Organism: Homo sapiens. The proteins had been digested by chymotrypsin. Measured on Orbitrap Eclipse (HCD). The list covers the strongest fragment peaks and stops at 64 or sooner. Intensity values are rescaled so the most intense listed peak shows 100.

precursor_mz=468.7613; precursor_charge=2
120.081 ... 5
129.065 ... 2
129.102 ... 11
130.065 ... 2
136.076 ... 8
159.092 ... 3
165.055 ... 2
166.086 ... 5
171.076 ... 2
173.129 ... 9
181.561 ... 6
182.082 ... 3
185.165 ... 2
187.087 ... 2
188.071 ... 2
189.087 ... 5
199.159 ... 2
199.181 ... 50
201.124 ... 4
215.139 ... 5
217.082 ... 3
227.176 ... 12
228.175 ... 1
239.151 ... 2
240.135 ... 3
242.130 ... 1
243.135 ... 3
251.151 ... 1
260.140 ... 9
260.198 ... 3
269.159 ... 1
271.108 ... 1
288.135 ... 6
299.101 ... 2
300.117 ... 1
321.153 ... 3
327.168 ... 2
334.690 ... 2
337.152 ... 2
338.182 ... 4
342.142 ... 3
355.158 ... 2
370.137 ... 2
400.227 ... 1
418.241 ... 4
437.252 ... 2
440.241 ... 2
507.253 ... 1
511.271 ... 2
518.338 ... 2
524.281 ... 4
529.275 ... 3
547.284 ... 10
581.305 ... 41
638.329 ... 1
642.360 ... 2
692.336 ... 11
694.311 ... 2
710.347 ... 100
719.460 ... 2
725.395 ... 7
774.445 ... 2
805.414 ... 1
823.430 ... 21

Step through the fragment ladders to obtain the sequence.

The precursor m/z of 468.7613 at charge 2+ translates to a neutral mass of 935.508 Da.

Stepping through the y ions from the C-terminus, beginning from water plus a proton (19.018):
y1 182.082: +163.064 = Y
y2 338.182: +156.100 = R
y3 437.252: +99.070 = V
y4 524.281: +87.029 = S
y5 581.305: +57.024 = G
y6 710.347: +129.042 = E
y7 823.430: +113.083 = L/I
Subtract the last y ion from the whole peptide (MH+): 113.09 = L/I

LLEGSVRY, calculated mass 935.508 Da, is the peptide that was matched. The steps do not tell L from I, so the letters chosen there are not shown by the ladders.

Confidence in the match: very high, 99%
Peak labels: 710.347 = y6, 199.181 = a2, 581.305 = y5, 823.430 = y7, 227.176 = b2, 692.336 = y6-H2O, 136.076 = Y immonium, 215.139 = internal-LE-CO, 338.182 = y2, 524.281 = y4, 243.135 = internal-LE, 321.153 = y2-NH3, 182.082 = y1, 437.252 = y3, 507.253 = y4-NH3, 805.414 = y7-H2O